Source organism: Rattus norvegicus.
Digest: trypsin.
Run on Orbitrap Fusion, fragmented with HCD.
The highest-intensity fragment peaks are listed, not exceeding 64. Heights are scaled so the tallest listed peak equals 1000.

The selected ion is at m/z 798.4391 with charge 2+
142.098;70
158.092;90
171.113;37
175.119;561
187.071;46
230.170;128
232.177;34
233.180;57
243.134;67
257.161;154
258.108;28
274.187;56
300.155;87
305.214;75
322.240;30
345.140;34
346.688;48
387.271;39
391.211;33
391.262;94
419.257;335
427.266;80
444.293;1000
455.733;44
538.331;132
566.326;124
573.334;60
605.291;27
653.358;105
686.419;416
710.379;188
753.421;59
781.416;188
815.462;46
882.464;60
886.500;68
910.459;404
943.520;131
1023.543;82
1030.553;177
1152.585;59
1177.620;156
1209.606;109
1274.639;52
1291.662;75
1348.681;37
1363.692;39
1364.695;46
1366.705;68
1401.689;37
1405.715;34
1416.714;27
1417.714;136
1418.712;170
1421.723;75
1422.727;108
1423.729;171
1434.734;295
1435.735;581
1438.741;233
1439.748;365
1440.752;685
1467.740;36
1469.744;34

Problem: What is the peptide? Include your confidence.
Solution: [+304.2071]-NFSGAELEGLVR
Confidence: confident
Runners-up: nothing close

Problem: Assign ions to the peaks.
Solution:
158.092: y1-NH3
171.113: internal GL
175.119: y1
187.071: internal EG
243.134: internal EL
257.161: y2-NH3
258.108: internal GAE
274.187: y2
300.155: internal LEG
305.214: tag ion
345.140: internal SGAE
387.271: y3
391.262: a1
419.257: b1
427.266: y4-NH3
444.293: y4
538.331: a2
566.326: b2
573.334: y5
653.358: b3
686.419: y6
710.379: b4
753.421: a5
781.416: b5
815.462: y7
882.464: a6
886.500: y8
910.459: b6
943.520: y9
1023.543: b7
1030.553: y10
1152.585: b8
1177.620: y11
1209.606: b9

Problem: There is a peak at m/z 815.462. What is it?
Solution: What appears at m/z 815.462 is y7, namely the last 7 residues (ELEGLVR), charge 1+.

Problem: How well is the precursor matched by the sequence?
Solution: The calculated m/z equals 798.4393; accordingly, the error equals -0.2 ppm.

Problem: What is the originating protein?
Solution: Vesicle-fusing ATPase (Nsf, Q9QUL6), residues 435 to 446; number of other genes with the same peptide: 1.